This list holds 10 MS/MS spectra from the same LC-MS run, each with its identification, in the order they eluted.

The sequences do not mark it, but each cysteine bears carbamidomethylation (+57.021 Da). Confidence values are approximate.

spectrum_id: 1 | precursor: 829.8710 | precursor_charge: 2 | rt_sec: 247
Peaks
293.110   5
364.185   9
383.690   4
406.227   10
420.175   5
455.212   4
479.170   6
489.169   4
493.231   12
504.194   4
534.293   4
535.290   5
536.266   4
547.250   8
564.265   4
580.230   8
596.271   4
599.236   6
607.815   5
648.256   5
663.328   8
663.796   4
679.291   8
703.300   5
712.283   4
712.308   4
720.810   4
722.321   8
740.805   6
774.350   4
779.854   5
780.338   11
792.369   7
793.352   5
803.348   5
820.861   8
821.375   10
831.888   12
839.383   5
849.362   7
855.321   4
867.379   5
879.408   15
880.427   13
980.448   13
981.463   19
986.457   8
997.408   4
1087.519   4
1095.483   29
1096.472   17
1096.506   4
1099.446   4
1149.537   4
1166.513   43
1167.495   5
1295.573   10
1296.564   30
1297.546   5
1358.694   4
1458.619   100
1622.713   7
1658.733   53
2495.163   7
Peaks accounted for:
| m/z | ion |
|---|---|
| 1458.619 | y13 |
| 1658.733 | prec |
| 1166.513 | y11 |
| 1095.483 | y10 |
| 879.408 | y8 |
| 980.448 | y9 |
| 493.231 | b4 |
| 780.338 | b7 |
| 1295.573 | y12 |
| 406.227 | y4 |
| 364.185 | b3 |
| 820.861 | prec-H2O++ |
| 679.291 | b6 |
| 663.328 | y6 |
| 792.369 | y7 |
| 849.362 | b8-H2O |
| 867.379 | b8 |
| 293.110 | int(YE) |
| 564.265 | b5 |
| 534.293 | y5 |
| 720.810 | y13-H2O++ |
| 774.350 | y7-H2O |
ID: TVYEADTSEEQTTGK (99%)

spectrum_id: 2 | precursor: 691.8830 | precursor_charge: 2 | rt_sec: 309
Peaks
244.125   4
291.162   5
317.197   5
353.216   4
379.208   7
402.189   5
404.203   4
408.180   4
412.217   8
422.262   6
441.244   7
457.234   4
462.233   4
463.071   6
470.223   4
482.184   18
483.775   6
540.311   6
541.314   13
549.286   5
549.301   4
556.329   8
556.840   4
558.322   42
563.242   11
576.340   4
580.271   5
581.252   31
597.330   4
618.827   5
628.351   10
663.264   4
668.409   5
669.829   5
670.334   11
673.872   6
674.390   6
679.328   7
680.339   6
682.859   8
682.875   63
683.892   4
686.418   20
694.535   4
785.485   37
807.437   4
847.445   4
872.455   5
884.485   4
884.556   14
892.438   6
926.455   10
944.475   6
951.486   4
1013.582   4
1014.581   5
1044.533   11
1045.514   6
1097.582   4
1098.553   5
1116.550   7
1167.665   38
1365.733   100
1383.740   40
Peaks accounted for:
| m/z | ion |
|---|---|
| 682.875 | prec-H2O++ |
| 558.322 | y6 |
| 785.485 | y8 |
| 581.252 | b6-NH3 |
| 686.418 | y7 |
| 412.217 | int(PGASV) |
| 679.328 | b7-H2O |
| 540.311 | y6-H2O |
| 668.409 | y7-H2O |
| 580.271 | b6-H2O |
| 618.827 | b13++ |
| 807.437 | b8-H2O |
ID: ESGPNLVKPGASVK (90%)

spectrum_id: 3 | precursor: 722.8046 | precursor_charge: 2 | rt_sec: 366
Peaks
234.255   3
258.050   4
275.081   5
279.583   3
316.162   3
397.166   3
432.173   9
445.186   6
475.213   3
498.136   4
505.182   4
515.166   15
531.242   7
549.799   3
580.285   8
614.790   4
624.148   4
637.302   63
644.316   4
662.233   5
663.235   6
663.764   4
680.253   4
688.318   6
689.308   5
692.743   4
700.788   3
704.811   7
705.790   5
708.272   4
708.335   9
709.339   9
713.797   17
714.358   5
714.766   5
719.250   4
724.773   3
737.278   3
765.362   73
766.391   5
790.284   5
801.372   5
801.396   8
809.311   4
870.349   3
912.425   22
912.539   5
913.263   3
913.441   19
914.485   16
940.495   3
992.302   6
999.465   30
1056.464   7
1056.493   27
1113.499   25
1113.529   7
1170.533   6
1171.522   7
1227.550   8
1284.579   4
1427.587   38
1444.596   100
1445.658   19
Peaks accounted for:
| m/z | ion |
|---|---|
| 637.302 | y5 |
| 1056.493 | y9 |
| 713.797 | prec-H2O++ |
| 708.335 | y6 |
| 1170.533 | y10 |
| 275.081 | b2 |
| 790.284 | b7-H2O |
| 258.050 | b2-NH3 |
| 719.250 | b6-H2O |
| 737.278 | b6 |
ID: NCNNSFAKCSSR (90%)

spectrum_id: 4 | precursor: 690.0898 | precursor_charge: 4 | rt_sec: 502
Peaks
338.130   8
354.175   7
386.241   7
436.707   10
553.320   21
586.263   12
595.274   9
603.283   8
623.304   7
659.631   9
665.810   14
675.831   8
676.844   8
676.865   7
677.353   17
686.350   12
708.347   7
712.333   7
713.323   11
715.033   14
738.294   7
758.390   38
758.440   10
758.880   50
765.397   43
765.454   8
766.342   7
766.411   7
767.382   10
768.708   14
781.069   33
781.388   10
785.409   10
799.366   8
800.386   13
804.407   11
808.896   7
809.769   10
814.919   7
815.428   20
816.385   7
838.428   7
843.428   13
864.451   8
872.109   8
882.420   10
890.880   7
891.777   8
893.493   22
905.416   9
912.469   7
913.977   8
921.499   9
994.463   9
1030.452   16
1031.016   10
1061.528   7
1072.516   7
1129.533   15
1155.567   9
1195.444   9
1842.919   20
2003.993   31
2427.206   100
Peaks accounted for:
| m/z | ion |
|---|---|
| 2427.206 | y21 |
| 765.397 | y6 |
| 758.390 | y13++ |
| 893.493 | y7 |
| 553.320 | y4 |
| 1030.452 | b10 |
| 1129.533 | b11 |
| 781.388 | b22+++ |
| 864.451 | y15++ |
| 676.844 | y12++ |
| 912.469 | y16-H2O++ |
| 386.241 | int(SGLK) |
| 814.919 | y14++ |
ID: SGSVSPTHYNVIYDSSGLKPDHIQR (90%)

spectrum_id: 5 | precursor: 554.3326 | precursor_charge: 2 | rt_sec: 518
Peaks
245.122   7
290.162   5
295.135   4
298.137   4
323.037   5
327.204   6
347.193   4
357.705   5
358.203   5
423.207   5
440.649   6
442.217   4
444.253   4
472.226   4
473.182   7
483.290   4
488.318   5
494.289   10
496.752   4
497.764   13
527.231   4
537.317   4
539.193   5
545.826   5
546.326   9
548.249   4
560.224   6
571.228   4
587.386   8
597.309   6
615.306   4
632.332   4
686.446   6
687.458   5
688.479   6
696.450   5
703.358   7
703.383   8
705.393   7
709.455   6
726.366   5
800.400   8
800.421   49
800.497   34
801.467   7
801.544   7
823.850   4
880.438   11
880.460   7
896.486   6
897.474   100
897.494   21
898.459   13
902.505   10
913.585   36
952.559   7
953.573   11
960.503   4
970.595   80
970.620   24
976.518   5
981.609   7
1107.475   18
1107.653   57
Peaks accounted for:
| m/z | ion |
|---|---|
| 970.595 | y9 |
| 1107.653 | prec |
| 913.585 | y8 |
| 800.497 | y7 |
| 953.573 | y9-NH3 |
| 587.386 | y5 |
| 245.122 | y2-NH3 |
| 327.204 | int(LNV) |
| 686.446 | y6 |
| 545.826 | prec-NH3++ |
| 358.203 | y3-NH3 |
| 488.318 | y4 |
| 290.162 | b3-H2O |
ID: HGLNVVLISR (99%)

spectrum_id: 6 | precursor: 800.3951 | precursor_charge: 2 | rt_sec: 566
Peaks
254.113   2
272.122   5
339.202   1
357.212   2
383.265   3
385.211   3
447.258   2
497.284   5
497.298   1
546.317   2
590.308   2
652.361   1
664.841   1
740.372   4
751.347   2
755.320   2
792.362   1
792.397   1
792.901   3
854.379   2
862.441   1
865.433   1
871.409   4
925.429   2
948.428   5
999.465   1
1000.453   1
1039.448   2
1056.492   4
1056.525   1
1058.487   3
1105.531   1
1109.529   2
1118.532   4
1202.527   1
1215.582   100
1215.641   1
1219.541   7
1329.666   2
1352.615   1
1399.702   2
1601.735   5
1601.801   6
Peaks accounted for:
| m/z | ion |
|---|---|
| 1215.582 | y12 |
| 272.122 | b3 |
| 948.428 | y9 |
| 1118.532 | y11 |
| 385.211 | b4 |
| 1399.702 | y14 |
| 357.212 | a4 |
| 254.113 | b3-H2O |
| 590.308 | y6 |
| 664.841 | y13++ |
| 339.202 | int(AIPG) |
| 652.361 | b7 |
ID: EAAIPGLNEDEVASGK (90%)

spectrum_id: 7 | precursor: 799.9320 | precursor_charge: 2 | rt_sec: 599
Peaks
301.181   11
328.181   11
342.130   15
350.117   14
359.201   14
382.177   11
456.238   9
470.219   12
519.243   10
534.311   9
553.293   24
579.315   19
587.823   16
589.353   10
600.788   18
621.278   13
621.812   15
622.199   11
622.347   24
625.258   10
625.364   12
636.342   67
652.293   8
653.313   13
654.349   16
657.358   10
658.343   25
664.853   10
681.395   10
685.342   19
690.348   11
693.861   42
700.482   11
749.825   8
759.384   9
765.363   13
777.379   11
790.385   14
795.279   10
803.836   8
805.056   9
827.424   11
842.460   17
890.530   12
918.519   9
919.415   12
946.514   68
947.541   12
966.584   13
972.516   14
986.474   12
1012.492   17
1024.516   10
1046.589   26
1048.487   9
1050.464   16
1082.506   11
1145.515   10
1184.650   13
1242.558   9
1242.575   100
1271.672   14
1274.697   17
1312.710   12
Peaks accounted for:
| m/z | ion |
|---|---|
| 946.514 | y8 |
| 636.342 | y11++ |
| 693.861 | y12++ |
| 685.342 | y12-NH3++ |
| 579.315 | y10-NH3++ |
| 587.823 | y10++ |
| 342.130 | int(DPE) |
| 1271.672 | y11 |
| 328.181 | b3 |
| 589.353 | y5 |
ID: VLDPEVTQQTVELK (90%)

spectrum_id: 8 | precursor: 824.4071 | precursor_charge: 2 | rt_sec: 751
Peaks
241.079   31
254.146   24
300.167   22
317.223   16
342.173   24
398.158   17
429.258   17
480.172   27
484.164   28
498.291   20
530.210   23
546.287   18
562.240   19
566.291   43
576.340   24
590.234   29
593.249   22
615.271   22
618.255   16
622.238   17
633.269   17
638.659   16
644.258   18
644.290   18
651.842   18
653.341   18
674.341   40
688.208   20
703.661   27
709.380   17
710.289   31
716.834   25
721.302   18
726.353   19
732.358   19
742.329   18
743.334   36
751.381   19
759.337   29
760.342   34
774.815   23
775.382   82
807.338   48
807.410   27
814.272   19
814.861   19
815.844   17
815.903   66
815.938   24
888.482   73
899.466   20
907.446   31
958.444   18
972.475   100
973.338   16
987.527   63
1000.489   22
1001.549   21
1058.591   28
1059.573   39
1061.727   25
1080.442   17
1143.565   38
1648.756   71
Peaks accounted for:
| m/z | ion |
|---|---|
| 775.382 | y9 |
| 888.482 | y10 |
| 815.903 | prec-NH3++ |
| 987.527 | y11 |
| 674.341 | y8 |
| 760.342 | b7 |
| 590.234 | b5 |
| 1058.591 | y12 |
| 562.240 | a5 |
| 644.258 | b6-NH3 |
| 546.287 | y6 |
| 742.329 | b7-H2O |
| 317.223 | y3 |
ID: SMGQWAVITGAGDGIGK (90%)

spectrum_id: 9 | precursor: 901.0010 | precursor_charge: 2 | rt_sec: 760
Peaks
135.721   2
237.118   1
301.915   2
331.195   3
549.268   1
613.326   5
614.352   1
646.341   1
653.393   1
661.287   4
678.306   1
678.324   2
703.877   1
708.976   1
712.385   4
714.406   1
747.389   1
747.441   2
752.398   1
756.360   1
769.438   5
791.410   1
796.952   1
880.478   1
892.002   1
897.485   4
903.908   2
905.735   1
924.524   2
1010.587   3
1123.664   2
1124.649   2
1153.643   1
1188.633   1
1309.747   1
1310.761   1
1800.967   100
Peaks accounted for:
| m/z | ion |
|---|---|
| 1800.967 | prec |
| 769.438 | y7 |
| 613.326 | y6 |
| 661.287 | b5-NH3 |
| 897.485 | y8 |
| 712.385 | y12++ |
| 1010.587 | y9 |
| 331.195 | y3 |
| 678.324 | b5 |
| 1123.664 | y10 |
| 752.398 | y7-NH3 |
| 703.877 | y12-NH3++ |
| 1310.761 | y11 isotope |
| 880.478 | y8-NH3 |
| 1309.747 | y11 |
| 791.410 | b6 |
| 1188.633 | b9 |
| 892.002 | prec-H2O++ |
ID: TYLNWLLQRPGQSPK (90%)

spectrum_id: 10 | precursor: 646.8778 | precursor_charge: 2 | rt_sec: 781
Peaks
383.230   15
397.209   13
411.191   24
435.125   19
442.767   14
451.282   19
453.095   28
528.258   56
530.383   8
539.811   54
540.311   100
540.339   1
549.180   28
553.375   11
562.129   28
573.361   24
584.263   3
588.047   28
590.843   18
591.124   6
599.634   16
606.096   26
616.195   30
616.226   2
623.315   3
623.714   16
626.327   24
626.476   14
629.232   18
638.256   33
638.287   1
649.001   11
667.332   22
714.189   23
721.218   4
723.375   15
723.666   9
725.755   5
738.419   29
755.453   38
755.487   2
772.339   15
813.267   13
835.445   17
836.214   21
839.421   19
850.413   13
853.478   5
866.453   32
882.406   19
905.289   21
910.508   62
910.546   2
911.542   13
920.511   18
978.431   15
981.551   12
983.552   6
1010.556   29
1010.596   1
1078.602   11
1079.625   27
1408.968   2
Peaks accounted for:
| m/z | ion |
|---|---|
| 910.508 | y8 |
| 539.811 | y10++ |
| 383.230 | b4 |
| 981.551 | y9 |
| 1078.602 | y10 |
| 553.375 | y5 |
ID: LTPADLEVPIPK (90%)

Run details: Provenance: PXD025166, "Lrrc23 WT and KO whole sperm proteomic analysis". Sample source (organism): Mus musculus. Sperm lysed in 6 M urea, methanol-chloroform precipitation, Rapigest, DTT reduction, iodoacetamide alkylation, in-solution trypsin digestion, C18 tip cleanup; nanoLC C18 18-min gradient on timsTOF Pro, positive mode. Sample details: material: sperm; genotype: Lrrc23 knockout; extract: urea lysate, trypsin digest. Peptides were produced with trypsin as the protease. Mass spectrometer: timsTOF Pro.